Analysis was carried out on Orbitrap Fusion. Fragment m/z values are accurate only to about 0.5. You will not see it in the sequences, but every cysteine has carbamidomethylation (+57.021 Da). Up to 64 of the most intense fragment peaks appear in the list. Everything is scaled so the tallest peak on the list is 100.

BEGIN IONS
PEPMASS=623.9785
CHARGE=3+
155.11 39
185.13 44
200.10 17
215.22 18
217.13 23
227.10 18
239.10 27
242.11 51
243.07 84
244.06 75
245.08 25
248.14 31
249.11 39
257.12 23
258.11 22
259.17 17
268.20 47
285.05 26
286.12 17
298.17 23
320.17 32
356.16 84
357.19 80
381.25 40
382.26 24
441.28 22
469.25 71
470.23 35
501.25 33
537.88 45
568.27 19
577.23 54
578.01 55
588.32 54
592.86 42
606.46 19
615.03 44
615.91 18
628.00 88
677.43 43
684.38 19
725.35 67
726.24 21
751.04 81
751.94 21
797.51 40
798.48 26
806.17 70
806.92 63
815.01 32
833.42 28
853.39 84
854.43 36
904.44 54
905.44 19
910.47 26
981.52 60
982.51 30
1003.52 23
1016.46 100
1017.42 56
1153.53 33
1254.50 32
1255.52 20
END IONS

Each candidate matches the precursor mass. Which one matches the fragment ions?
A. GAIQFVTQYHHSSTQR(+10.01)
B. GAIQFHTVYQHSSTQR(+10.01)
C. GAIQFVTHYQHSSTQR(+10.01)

C. The matched b and y ions number 13 for A, 12 for B and 15 for C.

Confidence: near certain, 99%
Labelled peaks: y1 (185.13); b3 (242.11); y4 (501.25); y9-H2O²⁺ (568.27); y9²⁺ (577.23); y5 (588.32); y10²⁺ (628.00); y11²⁺ (677.43); y6 (725.35); y6 M+1 (726.24); y12²⁺ (751.04); y13²⁺ (815.01); y7 (853.39); y8 (1016.46); y8 M+1 (1017.42); y9 (1153.53); y10 (1254.50); y10 M+1 (1255.52)